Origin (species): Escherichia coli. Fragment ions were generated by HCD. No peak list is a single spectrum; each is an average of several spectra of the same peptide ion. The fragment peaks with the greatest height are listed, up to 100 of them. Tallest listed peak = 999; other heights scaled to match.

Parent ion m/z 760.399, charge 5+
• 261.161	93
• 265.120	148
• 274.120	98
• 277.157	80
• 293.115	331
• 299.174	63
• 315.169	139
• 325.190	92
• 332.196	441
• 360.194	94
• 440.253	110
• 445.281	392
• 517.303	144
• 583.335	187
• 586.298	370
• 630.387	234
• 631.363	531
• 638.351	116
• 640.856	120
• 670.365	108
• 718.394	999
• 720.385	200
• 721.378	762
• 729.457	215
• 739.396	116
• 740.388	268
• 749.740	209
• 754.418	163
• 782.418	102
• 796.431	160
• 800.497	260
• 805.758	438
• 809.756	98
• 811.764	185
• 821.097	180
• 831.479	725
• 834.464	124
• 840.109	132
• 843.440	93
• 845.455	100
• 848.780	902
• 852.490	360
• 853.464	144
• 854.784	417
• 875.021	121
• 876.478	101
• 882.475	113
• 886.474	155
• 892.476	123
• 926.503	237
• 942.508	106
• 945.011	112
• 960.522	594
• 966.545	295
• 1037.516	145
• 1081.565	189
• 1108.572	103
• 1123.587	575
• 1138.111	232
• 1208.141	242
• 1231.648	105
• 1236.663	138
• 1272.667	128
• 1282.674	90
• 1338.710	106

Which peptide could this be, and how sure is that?
SLNRDPLGLKADNLPFHGTDIWTLYELSWLNAK (near certain)

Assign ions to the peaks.
718.394 is y6, 721.378 is b20+++, 831.479 is y7, 960.522 is y8, 1123.587 is y9, 631.363 is y5, 332.196 is y3, 854.784 is b23+++, 445.281 is y4, 586.298 is b5, 293.115 is int. YE, 966.545 is b9, 1138.111 is b21++, 720.385 is y31^5, 1081.565 is b20++, 583.335 is b11++, 821.097 is b22+++, 754.418 is b14++, 796.431 is b7, 265.120 is int. YE-CO, 853.464 is b8, 315.169 is b3, 1236.663 is y10, 840.109 is y21+++, 1272.667 is b23-H2O++, 892.476 is b24+++, 640.856 is b12++, 945.011 is b17++, 942.508 is y8-H2O, 876.478 is b16++, 274.120 is int. SW, 325.190 is int. NLP, 277.157 is int. LY, 299.174 is int. LNA